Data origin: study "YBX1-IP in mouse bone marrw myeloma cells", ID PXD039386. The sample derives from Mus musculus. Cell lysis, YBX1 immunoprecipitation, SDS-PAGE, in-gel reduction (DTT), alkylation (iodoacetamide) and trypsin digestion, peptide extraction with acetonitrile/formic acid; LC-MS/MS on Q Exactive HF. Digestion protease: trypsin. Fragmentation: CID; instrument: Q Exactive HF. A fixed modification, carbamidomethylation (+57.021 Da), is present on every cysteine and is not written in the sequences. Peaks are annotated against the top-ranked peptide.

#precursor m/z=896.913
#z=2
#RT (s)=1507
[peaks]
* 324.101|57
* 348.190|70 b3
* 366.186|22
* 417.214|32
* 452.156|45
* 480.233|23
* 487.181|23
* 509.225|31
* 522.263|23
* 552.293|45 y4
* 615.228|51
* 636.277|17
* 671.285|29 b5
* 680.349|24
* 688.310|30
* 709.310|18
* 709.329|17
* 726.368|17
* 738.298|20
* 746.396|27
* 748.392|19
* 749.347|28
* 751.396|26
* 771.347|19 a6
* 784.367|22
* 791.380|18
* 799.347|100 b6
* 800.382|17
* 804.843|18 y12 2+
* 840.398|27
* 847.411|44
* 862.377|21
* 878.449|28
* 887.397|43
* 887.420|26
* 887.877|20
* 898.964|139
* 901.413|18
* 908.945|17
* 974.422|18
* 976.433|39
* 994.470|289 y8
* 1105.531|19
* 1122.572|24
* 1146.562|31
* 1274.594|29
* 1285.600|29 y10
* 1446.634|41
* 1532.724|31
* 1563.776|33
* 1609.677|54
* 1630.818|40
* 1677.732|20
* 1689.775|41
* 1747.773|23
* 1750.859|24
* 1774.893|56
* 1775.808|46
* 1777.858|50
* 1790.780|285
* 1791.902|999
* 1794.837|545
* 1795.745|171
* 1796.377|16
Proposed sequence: ALYCYQPDTEEIYK
How sure: probable
Modified residues: only the fixed ones; Molecular formula: C81H117N17O27S; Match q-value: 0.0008; Protein: Calmodulin-regulated spectrin-associated protein 1 (Camsap1, A2AHC3); Taxon: Mus musculus; Order not shown by the fragments: A1-L2, P7-E10, E11-K14